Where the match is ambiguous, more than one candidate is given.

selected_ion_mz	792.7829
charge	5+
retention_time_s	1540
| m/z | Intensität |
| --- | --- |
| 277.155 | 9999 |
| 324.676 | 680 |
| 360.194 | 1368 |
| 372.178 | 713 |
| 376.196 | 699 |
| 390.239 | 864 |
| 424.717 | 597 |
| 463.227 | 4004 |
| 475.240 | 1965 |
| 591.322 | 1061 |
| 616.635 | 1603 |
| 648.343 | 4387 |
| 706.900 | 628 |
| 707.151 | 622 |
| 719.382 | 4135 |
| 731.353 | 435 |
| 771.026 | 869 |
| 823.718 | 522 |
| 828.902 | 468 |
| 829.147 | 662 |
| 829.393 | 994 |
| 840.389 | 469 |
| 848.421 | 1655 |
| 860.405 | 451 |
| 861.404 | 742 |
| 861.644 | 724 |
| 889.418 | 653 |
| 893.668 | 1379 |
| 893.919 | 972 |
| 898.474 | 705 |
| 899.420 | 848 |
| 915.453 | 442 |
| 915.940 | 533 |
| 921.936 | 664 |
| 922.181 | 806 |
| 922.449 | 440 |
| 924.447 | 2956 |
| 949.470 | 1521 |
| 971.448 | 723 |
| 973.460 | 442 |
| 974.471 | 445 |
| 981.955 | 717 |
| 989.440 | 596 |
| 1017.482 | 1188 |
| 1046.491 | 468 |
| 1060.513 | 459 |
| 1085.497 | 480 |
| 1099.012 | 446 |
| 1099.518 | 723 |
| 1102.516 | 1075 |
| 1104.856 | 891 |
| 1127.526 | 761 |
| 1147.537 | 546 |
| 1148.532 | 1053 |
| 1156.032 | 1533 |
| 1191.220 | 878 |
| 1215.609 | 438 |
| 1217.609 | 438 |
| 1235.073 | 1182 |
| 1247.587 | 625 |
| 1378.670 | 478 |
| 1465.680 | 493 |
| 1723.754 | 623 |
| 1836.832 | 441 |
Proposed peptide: YLIEEGGIDRTMISAGGYADTRPVESNDTEAGKSSNR, probability 0.90
Molecular formula: C164H263N49O63S; Monoisotopic mass: 3958.8603 Da; Intensity explained: 70%; Cleavages seen: 17 of 36; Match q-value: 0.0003; Stretches of unproven order: Y1-L2, E4-M12, S14-A15, T21-D28, S35-R37
Assigned peaks: 376.196 y3 +SNR | 463.227 y4 +S | 591.322 y5 +K | 648.343 y6 +G | 324.676 y6 2+ | 719.382 y7 +A | 360.194 y7 2+ | 848.421 y8 +E | 424.717 y8 2+ | 949.470 y9 +T | 475.240 y9 2+ | 924.447 y17 2+ | 616.635 y17 3+ | 981.955 y18 2+ +D | 1017.482 y19 2+ +A | 1099.012 y20 2+ +Y | 1127.526 y21 2+ +G | 1156.032 y22 2+ +G | 771.026 y22 3+ | 1235.073 y24 2+ +SA | 823.718 y24 3+ | 861.404 y25 3+ +I | 277.155 b2 +YL | 390.239 b3 +I | 1378.670 b12 | 1104.856 b31 3+ | 1046.491 y10-H2O | 915.453 y17-H2O 2+ | 915.940 y17-NH3 2+ | 372.178 internal IEE | 1099.518 y20 2+ M+1

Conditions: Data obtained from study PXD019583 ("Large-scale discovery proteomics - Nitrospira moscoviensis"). The sample material stems from Nitrospira moscoviensis. Conditions of this sample: strain: M-1; genome: NZ_CP011801.1; material: cells; medium: NOB mineral salts medium with nitrite; setting: membrane bioreactor, steady state; extract: membrane protein fraction (DDM solubilised). Cleavage enzyme: trypsin. The spectra were recorded on Q Exactive.